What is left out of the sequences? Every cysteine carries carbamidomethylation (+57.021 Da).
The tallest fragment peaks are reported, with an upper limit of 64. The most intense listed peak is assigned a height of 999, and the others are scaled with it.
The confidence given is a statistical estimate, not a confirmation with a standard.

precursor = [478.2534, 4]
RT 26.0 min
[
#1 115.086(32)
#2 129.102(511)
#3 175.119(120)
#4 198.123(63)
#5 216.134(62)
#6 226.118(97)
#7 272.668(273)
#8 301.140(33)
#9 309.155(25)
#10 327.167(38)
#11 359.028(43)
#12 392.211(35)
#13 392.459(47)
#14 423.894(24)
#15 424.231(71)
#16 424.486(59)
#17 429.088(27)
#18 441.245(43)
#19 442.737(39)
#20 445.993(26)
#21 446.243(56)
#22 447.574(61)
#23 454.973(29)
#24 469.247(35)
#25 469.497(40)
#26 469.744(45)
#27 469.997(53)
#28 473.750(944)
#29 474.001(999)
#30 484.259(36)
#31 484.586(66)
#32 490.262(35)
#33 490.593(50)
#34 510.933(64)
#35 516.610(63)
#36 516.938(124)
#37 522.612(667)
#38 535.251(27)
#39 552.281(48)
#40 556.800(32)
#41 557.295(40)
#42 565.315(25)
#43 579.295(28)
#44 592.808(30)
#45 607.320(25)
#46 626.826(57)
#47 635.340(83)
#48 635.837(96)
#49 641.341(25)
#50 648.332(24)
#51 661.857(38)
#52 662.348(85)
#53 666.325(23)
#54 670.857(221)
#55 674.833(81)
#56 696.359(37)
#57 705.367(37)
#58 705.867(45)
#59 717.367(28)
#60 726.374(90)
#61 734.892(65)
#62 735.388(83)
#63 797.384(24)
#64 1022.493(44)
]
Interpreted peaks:
m/z 175.119: y1
m/z 272.668: y4++
m/z 442.737: y7++
m/z 635.340: y11++
m/z 423.894: y11+++
m/z 670.857: y12++
m/z 447.574: y12+++
m/z 734.892: y13++
m/z 490.262: y13+++
m/z 522.612: y14+++
m/z 392.211: y14++++
m/z 565.315: y15+++
m/z 424.231: y15++++
m/z 445.993: y16++++
m/z 579.295: b16+++
m/z 641.341: y5-H2O
m/z 626.826: y11-NH3++
m/z 661.857: y12-H2O++
m/z 662.348: y12-NH3++
m/z 726.374: y13-NH3++
m/z 327.167: b3-H2O
m/z 552.281: b5-H2O
m/z 674.833: b13-H2O++
m/z 473.750: p-H2O++++
m/z 474.001: p-NH3++++
m/z 198.123: internal PQ-CO
m/z 216.134: internal SK
m/z 226.118: internal PQ
m/z 441.245: internal SKPQ
m/z 392.459: y14++++ iso1
m/z 424.486: y15++++ iso1
m/z 490.593: y13+++ iso1
m/z 635.837: y11++ iso1
m/z 735.388: y13++ iso1
Proposed sequence: ESKPQAGTARPQDVNRR (confident, 99%)
PTMs: none; Monoisotopic mass: 1908.9878 Da; Backbone bonds with an ion: 9 of 16

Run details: Species sampled: Homo sapiens. Peptides were generated by digestion with trypsin. Frag. method: HCD.